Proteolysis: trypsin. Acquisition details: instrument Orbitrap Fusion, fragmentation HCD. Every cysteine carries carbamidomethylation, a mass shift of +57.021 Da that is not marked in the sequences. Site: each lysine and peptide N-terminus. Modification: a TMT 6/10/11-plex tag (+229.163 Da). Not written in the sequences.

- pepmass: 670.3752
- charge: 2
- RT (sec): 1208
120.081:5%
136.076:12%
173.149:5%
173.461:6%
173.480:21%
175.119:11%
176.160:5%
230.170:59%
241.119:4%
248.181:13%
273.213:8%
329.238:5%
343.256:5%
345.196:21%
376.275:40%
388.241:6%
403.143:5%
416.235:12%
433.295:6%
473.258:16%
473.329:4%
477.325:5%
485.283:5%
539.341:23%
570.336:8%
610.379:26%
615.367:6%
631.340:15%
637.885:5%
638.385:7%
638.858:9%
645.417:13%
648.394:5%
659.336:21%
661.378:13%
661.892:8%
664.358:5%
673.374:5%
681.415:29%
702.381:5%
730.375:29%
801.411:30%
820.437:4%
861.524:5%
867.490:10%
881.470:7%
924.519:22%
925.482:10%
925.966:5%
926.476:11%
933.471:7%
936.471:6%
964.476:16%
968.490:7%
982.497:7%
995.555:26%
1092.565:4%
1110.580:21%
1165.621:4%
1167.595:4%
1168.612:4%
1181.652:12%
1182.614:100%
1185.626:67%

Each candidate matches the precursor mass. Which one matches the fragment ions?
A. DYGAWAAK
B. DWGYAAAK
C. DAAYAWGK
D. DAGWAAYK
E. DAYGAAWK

D. Matching the b and y ions to the spectrum gives 5 for A, 4 for B, 7 for C, 14 for D and 6 for E.

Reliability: 99%
Fragment assignments:
376.275,y1
539.341,y2
610.379,y3
681.415,y4
867.490,y5
924.519,y6
995.555,y7
345.196,b1
416.235,b2
473.258,b3
659.336,b4
730.375,b5
801.411,b6
964.476,b7
388.241,a2
631.340,a4
702.381,a5
661.378,prec-H2O++
136.076,immonium Y
230.170,whole tag